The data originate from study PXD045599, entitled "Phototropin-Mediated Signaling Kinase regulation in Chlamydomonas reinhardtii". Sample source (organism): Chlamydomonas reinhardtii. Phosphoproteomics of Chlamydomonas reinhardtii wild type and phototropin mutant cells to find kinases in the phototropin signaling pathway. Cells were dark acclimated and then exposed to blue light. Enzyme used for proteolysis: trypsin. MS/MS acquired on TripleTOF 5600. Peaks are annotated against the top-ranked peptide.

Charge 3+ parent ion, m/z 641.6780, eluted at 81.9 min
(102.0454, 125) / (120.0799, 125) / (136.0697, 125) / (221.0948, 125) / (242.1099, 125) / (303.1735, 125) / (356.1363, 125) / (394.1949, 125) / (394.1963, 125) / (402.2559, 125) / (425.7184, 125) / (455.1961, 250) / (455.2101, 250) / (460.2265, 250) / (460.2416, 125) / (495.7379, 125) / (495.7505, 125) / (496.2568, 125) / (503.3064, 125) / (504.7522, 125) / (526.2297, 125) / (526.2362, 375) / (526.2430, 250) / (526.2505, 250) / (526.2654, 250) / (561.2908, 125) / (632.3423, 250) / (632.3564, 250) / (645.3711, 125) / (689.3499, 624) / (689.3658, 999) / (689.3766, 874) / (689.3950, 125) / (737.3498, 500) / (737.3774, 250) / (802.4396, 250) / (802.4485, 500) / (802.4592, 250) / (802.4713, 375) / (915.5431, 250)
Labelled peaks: 303.1735 y3, 632.3423 y6, 689.3499 y7, 802.4396 y8, 915.5431 y9, 356.1363 b3, 455.2101 b4, 526.2430 b5, 737.3498 b7, 425.7184 b8²⁺, 504.7522 b10²⁺, 561.2908 b11²⁺, 460.2265 b9-H2O²⁺, 495.7505 b10-H2O²⁺, 496.2568 b10-H2O²⁺ iso1
ID: M(+15.99)HAVAPNLSALIGETVGAR [99%]
Modifications: oxidation on M1; Monoisotopic mass: 1922.0044 Da; Precursor error: +4.0 ppm; Bonds covered: 10 of 18; Species: Chlamydomonas reinhardtii